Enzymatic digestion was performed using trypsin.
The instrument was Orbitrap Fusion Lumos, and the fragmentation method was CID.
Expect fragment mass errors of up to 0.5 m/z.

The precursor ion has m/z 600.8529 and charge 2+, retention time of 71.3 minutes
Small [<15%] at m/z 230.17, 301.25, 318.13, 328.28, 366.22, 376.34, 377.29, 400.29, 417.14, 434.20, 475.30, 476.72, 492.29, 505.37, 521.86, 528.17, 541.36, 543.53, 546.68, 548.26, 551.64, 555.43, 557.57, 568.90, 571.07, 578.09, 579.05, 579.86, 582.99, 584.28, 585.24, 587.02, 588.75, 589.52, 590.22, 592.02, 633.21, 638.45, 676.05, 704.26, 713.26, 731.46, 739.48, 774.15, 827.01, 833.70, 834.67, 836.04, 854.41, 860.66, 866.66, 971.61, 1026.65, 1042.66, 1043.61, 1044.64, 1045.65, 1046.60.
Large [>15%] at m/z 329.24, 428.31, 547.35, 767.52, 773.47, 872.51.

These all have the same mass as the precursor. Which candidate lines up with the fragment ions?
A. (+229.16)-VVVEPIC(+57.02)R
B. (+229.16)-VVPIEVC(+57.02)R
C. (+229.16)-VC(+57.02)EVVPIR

Answer: B

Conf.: near certain
Marked peaks:
773.47,y6
428.31,b2
872.51,y7
767.52,b5
329.24,b1
592.02,parent-H2O^2
434.20,y3
866.66,b6
301.25,a1
1026.65,b7
318.13,y2-NH3
638.45,b4
400.29,a2
739.48,a5
854.41,y7-H2O